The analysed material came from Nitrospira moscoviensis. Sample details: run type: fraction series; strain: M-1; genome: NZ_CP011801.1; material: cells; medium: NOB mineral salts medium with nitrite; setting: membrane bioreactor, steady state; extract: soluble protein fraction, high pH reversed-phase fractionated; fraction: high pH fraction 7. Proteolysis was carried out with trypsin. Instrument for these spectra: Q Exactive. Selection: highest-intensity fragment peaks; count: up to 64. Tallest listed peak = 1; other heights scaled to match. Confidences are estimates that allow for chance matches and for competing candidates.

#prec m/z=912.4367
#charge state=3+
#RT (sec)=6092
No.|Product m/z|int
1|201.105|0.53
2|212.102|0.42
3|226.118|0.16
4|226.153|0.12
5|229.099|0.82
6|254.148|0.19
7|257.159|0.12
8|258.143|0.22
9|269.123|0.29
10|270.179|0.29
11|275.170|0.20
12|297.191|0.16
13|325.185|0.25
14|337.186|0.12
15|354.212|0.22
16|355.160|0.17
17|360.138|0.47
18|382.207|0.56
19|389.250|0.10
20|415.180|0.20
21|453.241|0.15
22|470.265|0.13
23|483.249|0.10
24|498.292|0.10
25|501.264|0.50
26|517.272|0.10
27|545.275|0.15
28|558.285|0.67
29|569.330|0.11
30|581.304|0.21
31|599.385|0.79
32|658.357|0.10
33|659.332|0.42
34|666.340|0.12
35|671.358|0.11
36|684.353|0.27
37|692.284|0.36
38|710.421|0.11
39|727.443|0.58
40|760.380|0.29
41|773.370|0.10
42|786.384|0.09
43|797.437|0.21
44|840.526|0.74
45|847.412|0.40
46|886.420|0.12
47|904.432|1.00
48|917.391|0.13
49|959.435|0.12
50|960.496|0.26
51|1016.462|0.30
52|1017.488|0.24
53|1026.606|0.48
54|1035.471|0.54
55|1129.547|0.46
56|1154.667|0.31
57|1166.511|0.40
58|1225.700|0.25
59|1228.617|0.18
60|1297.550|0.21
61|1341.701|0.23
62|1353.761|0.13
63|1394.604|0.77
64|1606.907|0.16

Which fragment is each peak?
275.170 (y2 +QK) | 501.264 (y4 +PE) | 558.285 (y5 +G) | 659.332 (y6 +T) | 760.380 (y7 +T) | 847.412 (y8 +S) | 904.432 (y9 +G) | 1035.471 (y10 +M) | 1166.511 (y11 +M) | 1297.550 (y12 +M) | 1394.604 (y13 +P) | 270.179 (b3 +VGL) | 498.292 (b5 +LD) | 569.330 (b6 +A) | 684.353 (b7 +D) | 797.437 (b8 +L) | 960.496 (b9 +Y) | 1228.617 (b12 +GPN) | 1341.701 (b13 +I) | 257.159 (y2-H2O) | 258.143 (y2-NH3) | 483.249 (y4-H2O) | 886.420 (y9-H2O) | 666.340 (b7-H2O) | 201.105 (internal PM-CO) | 212.102 (internal PN) | 229.099 (internal PM) | 269.123 (internal GPN) | 325.185 (internal PNI) | 355.160 (internal PEQ) | 360.138 (internal PMM) | 382.207 (internal GPNI) | 415.180 (internal LDAD)

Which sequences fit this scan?
VGLLDADLYGPNIPMMMGSTTGPEQK - 99%
Probably co-isolated: DKEGFDPGAVIPGVQAQWIQPLTIR (3+), giving 389.250 (y3) | 599.385 (y5) | 692.284 (b6) | 727.443 (y6) | 840.526 (y7) | 917.391 (b9) | 1016.462 (b10) | 1026.606 (y8) | 1129.547 (b11) | 1154.667 (y9) | 1225.700 (y10) | 1353.761 (y11) | 1606.907 (y14)